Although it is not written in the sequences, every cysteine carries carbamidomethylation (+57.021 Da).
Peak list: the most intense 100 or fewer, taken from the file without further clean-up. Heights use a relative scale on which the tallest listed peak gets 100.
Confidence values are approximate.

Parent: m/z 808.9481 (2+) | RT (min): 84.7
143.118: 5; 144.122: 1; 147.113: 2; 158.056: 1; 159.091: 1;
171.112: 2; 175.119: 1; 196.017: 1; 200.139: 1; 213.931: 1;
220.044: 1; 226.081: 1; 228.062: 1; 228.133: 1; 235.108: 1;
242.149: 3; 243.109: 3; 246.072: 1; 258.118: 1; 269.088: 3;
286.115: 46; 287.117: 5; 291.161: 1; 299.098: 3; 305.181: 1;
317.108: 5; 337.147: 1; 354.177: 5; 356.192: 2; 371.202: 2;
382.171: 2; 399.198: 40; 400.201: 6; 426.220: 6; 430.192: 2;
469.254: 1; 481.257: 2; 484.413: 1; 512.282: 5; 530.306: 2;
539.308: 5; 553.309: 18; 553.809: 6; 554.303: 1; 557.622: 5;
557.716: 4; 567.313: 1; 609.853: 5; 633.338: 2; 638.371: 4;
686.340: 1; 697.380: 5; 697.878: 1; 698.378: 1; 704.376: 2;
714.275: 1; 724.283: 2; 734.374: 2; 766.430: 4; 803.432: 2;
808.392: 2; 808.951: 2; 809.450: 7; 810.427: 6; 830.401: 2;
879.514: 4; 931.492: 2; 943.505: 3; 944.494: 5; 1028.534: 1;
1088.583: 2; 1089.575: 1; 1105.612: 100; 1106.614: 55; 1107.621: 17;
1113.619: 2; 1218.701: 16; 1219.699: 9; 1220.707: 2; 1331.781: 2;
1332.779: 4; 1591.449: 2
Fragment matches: 175.119 y1, 426.220 y3, 539.308 y4, 638.371 y5, 766.430 y6, 879.514 y7, 1105.612 y9, 553.309 y9 2+, 1218.701 y10, 609.853 y10 2+, 1331.781 y11, 158.056 b1, 286.115 b2, 399.198 b3, 512.282 b4, 1088.583 y9-NH3, 269.088 b2-NH3, 382.171 b3-NH3, 258.118 a2, 371.202 a3, 808.951 prec 2+, 200.139 int. QV-CO, 228.133 int. QV, 242.149 int. QL, 567.313 int. PELQV, 287.117 b2 isotope, 400.201 b3 isotope, 553.809 y9 2+ isotope, 1106.614 y9 isotope, 1107.621 y9 2nd isotope, 1219.699 y10 isotope, 1220.707 y10 2nd isotope
Peptide matches:
- [Carbamyl]-NQLLPELQVIHNR (very strong, 99%)
Molecular formula: C70H117N23O21
Calculated monoisotopic mass: 1615.8794 Da
Share of listed intensity explained: 77%
Backbone bonds with an ion: 10 of 12
Taxon: Homo sapiens
Precursor neutral mass: 1615.882 Da

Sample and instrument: organism=Homo sapiens. Conditions of this sample: strain: NB4; material: cells; medium: RPMI-1640; method: label-free nanoLC-MS/MS, Q Exactive, Top10 HCD. The digest was prepared with trypsin. Acquired with HCD fragmentation.